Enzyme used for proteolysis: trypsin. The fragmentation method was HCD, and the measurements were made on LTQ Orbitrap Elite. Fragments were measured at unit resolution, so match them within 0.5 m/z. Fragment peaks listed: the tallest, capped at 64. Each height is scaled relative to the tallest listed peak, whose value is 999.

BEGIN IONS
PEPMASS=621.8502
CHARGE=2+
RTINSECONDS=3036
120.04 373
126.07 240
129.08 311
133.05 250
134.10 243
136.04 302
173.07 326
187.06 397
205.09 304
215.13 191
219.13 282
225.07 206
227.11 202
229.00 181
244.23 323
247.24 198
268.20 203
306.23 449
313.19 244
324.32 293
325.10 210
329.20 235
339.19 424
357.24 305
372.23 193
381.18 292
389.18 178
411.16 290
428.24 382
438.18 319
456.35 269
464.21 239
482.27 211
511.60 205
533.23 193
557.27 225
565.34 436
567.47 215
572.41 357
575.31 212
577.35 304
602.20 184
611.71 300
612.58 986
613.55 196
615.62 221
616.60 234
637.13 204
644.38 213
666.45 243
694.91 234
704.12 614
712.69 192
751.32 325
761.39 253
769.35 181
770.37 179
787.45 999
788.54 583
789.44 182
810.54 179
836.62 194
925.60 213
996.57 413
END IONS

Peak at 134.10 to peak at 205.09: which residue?
gap=70.99; residue=alanine (A); residue mass=71.04

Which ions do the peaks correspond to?
134.10 -> y1 +D | 205.09 -> y2 +A | 306.23 -> y3 +T | 464.21 -> y5 +GT | 577.35 -> y6 +I | 787.45 -> y8 +PL | 187.06 -> b2 +VS | 456.35 -> b5 +VGL | 666.45 -> b7 +PL | 836.62 -> b9 +IG | 389.18 -> y4-H2O | 268.20 -> b3-H2O | 612.58 -> precursor-H2O^2 | 788.54 -> y8 isotope

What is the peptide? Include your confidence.
VSVGLPLIGTTAD, probability 99%

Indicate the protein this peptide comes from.
Sirohydrochlorin cobaltochelatase CbiKP (cbiKp, Q72EC8, Nitratidesulfovibrio vulgaris), residues 143 to 155.

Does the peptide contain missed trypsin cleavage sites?
Zero.

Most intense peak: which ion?
It is y8 at m/z 787.45: the last 8 residues (PLIGTTAD), charge 1+.

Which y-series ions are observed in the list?
y1, y2, y3, y5, y6 and y8.